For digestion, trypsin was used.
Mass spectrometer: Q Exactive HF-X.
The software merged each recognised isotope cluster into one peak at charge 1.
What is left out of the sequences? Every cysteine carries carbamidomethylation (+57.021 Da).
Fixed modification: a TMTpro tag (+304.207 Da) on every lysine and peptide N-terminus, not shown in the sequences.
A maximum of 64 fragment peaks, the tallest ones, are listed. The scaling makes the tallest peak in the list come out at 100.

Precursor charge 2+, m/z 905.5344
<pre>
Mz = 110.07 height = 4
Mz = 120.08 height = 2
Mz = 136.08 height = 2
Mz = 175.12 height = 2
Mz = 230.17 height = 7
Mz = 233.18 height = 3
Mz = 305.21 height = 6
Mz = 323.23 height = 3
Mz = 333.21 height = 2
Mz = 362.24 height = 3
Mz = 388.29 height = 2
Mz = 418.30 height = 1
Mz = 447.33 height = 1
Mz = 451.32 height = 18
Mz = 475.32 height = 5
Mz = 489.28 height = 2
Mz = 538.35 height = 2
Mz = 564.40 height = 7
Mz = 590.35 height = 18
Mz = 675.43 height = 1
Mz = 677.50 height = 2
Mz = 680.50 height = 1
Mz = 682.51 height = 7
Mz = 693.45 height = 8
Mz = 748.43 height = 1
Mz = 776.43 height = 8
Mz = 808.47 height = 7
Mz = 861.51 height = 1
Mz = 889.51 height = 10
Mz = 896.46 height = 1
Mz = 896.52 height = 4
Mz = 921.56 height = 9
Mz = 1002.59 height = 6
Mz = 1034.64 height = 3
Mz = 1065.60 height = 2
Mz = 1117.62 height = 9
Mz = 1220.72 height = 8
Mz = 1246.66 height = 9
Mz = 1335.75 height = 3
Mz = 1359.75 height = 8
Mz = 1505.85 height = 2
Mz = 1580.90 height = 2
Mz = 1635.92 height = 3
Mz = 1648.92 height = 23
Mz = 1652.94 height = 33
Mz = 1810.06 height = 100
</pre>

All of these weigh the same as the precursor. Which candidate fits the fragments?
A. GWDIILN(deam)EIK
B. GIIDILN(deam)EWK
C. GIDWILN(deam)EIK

C, that is, GIDWILN(deam)EIK. The b and y ions that match come to 13 for A, 5 for B and 17 for C.

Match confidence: 0.99
Assignments: 1810.06 is p, 451.32 is y1, 590.35 is b3, 889.51 is b5, 1117.62 is b7, 921.56 is y5, 1246.66 is b8, 1220.72 is y7, 776.43 is b4, 693.45 is y3, 1359.75 is b9, 564.40 is y2, 808.47 is y4, 305.21 is whole tag, 1002.59 is b6, 475.32 is b2, 896.52 is p-H2O^2, 1335.75 is y8, 362.24 is b1, 1034.64 is y6, 447.33 is a2, 748.43 is a4, 861.51 is a5, 675.43 is y3-H2O